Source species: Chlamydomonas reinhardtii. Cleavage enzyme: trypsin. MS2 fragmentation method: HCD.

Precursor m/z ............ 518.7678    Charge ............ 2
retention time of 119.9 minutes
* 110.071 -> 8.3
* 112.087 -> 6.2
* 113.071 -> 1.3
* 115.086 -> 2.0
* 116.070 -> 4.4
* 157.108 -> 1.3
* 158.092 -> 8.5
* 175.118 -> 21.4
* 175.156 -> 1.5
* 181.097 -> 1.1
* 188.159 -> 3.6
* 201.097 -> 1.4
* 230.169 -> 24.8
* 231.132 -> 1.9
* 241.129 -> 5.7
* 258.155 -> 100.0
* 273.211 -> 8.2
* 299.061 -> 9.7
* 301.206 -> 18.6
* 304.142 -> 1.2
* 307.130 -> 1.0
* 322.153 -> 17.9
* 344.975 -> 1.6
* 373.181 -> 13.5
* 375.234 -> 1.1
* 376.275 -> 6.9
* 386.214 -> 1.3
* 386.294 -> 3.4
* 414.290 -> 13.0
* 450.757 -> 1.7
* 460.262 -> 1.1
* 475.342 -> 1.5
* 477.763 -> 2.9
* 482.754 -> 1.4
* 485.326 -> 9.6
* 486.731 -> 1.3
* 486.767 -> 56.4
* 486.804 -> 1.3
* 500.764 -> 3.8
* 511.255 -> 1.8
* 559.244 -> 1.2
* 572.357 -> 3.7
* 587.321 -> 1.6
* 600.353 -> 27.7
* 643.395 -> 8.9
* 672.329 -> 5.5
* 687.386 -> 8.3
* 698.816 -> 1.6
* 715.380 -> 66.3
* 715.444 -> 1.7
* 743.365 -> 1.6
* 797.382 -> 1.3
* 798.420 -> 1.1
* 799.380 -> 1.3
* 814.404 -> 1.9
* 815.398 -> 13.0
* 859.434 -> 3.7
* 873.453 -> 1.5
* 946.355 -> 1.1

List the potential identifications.
1. (tmt)-ALADDM(ox)R (firm)

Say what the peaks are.
175.118 [y1+], 322.153 [y2+], 301.206 [b1+], 414.290 [b2+], 485.326 [b3+], 600.353 [b4+], 715.380 [b5+], 157.108 [y1-H2O+], 158.092 [y1-NH3+], 258.155 [y2-CH4SO+], 304.142 [y2-H2O+], 373.181 [y3-CH4SO+], 559.244 [y5-CH4SO+], 672.329 [y6-CH4SO+], 798.420 [b6-CH4SO+], 273.211 [a1+], 386.294 [a2+], 572.357 [a4+], 687.386 [a5+], 486.767 [prec-CH4SO++], 112.087 [immonium R-NH3], 230.169 [cleaved tag]

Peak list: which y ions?
y1 and y2.

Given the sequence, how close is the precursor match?
From the calculated m/z, 518.7684, an error of -1.1 ppm follows.

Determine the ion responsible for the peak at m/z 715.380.
m/z 715.380, ion b5+, the first 5 residues (ALADD), charge 1+.

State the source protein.
Uncharacterized protein (CHLRE_09g395769v5, A0A2K3DEL0), residues 733 to 739.